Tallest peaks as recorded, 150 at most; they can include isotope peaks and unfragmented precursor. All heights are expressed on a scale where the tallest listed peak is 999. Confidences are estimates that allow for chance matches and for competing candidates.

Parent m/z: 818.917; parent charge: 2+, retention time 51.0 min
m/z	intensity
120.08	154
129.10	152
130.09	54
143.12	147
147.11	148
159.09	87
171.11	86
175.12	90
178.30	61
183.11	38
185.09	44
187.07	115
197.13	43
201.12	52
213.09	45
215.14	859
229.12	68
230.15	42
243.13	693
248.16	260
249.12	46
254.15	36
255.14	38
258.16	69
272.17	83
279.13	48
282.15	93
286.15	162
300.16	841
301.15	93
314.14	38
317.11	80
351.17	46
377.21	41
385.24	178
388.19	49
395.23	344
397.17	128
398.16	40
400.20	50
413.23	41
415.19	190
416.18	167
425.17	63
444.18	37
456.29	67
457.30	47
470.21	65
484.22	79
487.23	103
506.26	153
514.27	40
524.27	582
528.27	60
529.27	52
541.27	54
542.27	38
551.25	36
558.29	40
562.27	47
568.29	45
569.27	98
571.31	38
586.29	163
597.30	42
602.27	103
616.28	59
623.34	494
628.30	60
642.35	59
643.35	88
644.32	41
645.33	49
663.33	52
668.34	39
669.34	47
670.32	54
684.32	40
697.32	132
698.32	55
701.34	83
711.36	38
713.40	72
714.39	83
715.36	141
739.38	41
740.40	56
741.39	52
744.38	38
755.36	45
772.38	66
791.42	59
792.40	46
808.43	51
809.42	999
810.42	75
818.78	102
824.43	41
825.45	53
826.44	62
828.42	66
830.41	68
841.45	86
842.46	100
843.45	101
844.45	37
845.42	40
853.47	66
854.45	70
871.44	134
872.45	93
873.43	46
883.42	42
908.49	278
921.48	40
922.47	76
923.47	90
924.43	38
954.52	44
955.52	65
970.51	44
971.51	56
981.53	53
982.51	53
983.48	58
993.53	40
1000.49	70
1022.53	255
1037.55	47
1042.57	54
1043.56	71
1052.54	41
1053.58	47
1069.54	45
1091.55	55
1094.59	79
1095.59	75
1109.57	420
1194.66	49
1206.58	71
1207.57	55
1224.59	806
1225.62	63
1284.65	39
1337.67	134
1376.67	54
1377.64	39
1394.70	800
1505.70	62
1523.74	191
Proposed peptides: {"IEGLDSNVWVEFTK": 0.99}
Modified residues: none | Formula: C75H113N17O24 | Intensity explained: 60% | Bond coverage: 13 of 13 | Protein: Kynurenine--oxoglutarate transaminase 3 (Kyat3, Q71RI9) | Species: Mus musculus | Observed mass: 1635.819 Da
Peaks accounted for: 120.08 (immonium F), 129.10 (y1-H2O), 130.09 (y1-NH3), 143.12 (int GL-CO), 147.11 (y1), 159.09 (immonium W), 171.11 (int GL), 187.07 (int EG), 201.12 (int LD-CO), 215.14 (a2), 229.12 (int LD), 230.15 (y2-H2O), 243.13 (b2), 248.16 (y2), 249.12 (int FT), 282.15 (b3-H2O), 300.16 (b3), 301.15 (int SNV), 317.11 (int DSN), 395.23 (y3), 400.20 (int NVW), 416.18 (int DSNV), 487.23 (int SNVW), 506.26 (y4-H2O), 514.27 (int VWVE), 524.27 (y4), 528.27 (b5), 597.30 (b6-H2O), 623.34 (y5), 669.34 (y11++), 791.42 (y6-H2O), 792.40 (y6-NH3), 809.42 (y6), 828.42 (b8), 908.49 (y7), 1022.53 (y8), 1091.55 (y9-H2O), 1109.57 (y9), 1206.58 (y10-H2O), 1224.59 (y10), 1337.67 (y11), 1394.70 (y12), 1523.74 (y13)

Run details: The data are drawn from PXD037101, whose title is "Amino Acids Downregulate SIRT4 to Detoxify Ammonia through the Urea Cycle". This one is from Mus musculus. Experimental condition: material: liver; extract: carbamyl-lysine peptide immunoenrichment. Proteolytic enzyme: trypsin. Instrument: Orbitrap Fusion Lumos, HCD.